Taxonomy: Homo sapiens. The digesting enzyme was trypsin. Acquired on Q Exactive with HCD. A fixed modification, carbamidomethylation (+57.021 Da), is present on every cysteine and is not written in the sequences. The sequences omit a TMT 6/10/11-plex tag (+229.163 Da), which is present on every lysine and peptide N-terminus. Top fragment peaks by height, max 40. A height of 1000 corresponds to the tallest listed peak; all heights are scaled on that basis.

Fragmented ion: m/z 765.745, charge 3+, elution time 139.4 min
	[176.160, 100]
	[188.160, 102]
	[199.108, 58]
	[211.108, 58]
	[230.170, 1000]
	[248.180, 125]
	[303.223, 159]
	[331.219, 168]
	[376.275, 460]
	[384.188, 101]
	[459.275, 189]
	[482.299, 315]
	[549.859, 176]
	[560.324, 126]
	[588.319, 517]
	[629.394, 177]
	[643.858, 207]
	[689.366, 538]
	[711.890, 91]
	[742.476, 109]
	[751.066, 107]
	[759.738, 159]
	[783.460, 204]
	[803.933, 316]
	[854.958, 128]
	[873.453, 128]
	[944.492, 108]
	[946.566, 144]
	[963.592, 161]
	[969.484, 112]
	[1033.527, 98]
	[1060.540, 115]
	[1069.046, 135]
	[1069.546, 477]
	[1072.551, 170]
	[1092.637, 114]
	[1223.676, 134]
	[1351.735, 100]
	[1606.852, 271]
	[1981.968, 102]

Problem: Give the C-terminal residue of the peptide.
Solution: Lysine (K)

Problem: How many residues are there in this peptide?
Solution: 16 amino acid residues.

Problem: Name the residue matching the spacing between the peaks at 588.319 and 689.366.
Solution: That is a gap of 101.047, so it matches threonine (T) (residue mass 101.048).

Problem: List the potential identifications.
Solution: TQETPSAQMEGFLNRK (secure)

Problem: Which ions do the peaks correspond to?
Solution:
- 199.11: int(TP)
- 230.17: whole tag
- 303.22: a1
- 331.22: b1
- 376.28: y1
- 384.19: int(PSAQ)
- 459.28: b2
- 482.30: y6 2+
- 560.32: a3
- 588.32: b3
- 629.39: y3-NH3
- 689.37: b4
- 711.89: y10 2+
- 742.48: y4-NH3
- 759.74: precursor-H2O 3+
- 803.93: y12 2+
- 873.45: b6
- 944.49: b7
- 946.57: y6-NH3
- 963.59: y6
- 1072.55: b8
- 1092.64: y7
- 1223.68: y8
- 1351.74: y9
- 1606.85: y12

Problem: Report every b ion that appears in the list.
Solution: b1, b2, b3, b4, b6, b7 and b8.

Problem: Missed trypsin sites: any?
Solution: Yes: after R15 (1 in all).